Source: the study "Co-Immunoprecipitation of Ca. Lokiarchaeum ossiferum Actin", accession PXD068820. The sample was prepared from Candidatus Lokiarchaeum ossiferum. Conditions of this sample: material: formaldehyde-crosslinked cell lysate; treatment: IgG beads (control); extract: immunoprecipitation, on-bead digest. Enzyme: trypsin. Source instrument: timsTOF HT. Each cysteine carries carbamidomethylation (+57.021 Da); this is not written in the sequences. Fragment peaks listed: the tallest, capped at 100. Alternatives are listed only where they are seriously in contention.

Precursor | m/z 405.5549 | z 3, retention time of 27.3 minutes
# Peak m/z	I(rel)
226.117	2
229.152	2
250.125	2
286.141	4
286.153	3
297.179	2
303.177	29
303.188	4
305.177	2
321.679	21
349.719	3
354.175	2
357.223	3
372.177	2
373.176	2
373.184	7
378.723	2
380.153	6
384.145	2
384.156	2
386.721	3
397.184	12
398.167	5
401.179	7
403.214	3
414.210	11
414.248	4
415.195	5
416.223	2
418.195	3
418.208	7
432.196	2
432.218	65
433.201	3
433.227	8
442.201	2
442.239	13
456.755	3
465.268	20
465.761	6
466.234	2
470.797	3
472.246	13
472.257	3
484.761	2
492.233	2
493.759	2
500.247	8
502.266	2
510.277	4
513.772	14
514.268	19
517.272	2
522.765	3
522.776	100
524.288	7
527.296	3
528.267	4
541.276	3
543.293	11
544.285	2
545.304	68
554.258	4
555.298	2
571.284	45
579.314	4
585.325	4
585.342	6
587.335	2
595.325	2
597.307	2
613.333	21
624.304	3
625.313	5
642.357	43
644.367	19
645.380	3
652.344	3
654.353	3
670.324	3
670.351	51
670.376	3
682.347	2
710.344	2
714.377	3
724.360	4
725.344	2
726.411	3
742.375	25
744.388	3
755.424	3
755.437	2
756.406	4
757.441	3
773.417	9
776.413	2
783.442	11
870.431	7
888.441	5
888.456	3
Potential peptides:
1) GLDREVLEQR (confident, 99%)
Modified residues: none; Theoretical neutral mass: 1213.6415 Da; Precursor error: +1.1 ppm; Backbone bonds with an ion: 8 of 9; Organism: Candidatus Lokiarchaeum; Residues whose order the peaks leave open: Q9-R10
Matched peaks: 286.14 b3, 286.15 y2-NH3, 303.18 y2, 401.18 internal DRE, 414.21 y3-H2O, 414.25 a4, 415.20 y3-NH3, 432.22 y3, 442.24 b4, 456.76 y7-NH3++, 465.27 y7++, 500.25 internal DREV, 513.77 y8-H2O++, 514.27 y8-NH3++, 522.78 y8++, 527.30 y4-H2O, 545.30 y4, 554.26 b5-NH3, 571.28 b5, 579.31 y9++, 642.36 a6, 644.37 y5, 652.34 b6-H2O, 670.35 b6, 755.44 a7, 773.42 y6, 783.44 b7